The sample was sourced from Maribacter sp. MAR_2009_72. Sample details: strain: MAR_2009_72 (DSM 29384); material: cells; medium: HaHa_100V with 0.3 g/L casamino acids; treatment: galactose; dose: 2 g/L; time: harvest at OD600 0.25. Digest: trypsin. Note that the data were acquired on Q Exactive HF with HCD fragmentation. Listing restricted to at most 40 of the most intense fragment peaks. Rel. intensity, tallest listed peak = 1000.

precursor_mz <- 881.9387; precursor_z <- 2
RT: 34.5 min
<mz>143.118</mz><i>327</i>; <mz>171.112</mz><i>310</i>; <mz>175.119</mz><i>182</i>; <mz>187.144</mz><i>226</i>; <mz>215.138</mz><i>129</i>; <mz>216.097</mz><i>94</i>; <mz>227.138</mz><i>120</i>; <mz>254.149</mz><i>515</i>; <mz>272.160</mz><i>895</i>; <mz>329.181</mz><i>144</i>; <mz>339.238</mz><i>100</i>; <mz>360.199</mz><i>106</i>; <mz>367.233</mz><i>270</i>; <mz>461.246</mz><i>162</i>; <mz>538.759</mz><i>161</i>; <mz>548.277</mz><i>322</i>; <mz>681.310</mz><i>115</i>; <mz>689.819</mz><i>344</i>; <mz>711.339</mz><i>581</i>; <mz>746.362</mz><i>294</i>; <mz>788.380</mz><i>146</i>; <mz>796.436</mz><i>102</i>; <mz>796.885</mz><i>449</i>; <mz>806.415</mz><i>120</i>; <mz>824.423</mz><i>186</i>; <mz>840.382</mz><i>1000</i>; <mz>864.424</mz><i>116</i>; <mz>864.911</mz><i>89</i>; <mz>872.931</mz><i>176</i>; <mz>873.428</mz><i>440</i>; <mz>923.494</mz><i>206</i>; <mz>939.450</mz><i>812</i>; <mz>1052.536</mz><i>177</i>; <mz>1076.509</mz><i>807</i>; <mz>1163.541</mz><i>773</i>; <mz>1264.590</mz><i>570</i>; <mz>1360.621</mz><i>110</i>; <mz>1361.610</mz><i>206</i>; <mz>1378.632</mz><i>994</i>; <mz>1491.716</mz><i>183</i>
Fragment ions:
- y1 +R, 175.12
- y3 +AN, 360.20
- y4 +T, 461.25
- y5 +S, 548.28
- y6 +Y, 711.34
- y7 +E, 840.38
- y8 +V, 939.45
- y9 +H, 1076.51
- y9^2, 538.76
- y10 +S, 1163.54
- y11 +T, 1264.59
- y12 +N, 1378.63
- y12^2, 689.82
- y13 +I, 1491.72
- y13^2, 746.36
- y14^2 +T, 796.89
- b2 +GI, 171.11
- b3 +T, 272.16
- b8, 824.42
- b9 +V, 923.49
- b10 +E, 1052.54
- y12-H2O, 1360.62
- y12-NH3, 1361.61
- y12-NH3^2, 681.31
- b3-H2O, 254.15
- b4-H2O, 367.23
- b8-H2O, 806.42
- a2, 143.12
- precursor-H2O^2, 872.93
- precursor-NH3^2, 873.43
- internal IT-CO, 187.14
- internal IT, 215.14
- internal NT, 216.10
- internal TIN, 329.18
Candidate sequences:
1. GITINTSHVEYSTANR, 0.99
Modifications: none; Formula: C74H119N23O27; Theoretical neutral mass: 1761.8646 Da; Mass error: -1.0 ppm; Cleavages seen: 13 of 15; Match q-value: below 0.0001; Source protein: Elongation factor Tu (tuf, A0A1H4J9K4); Precursor neutral mass: 1761.863 Da; Residues the ladder does not order: G1-I2, A14-N15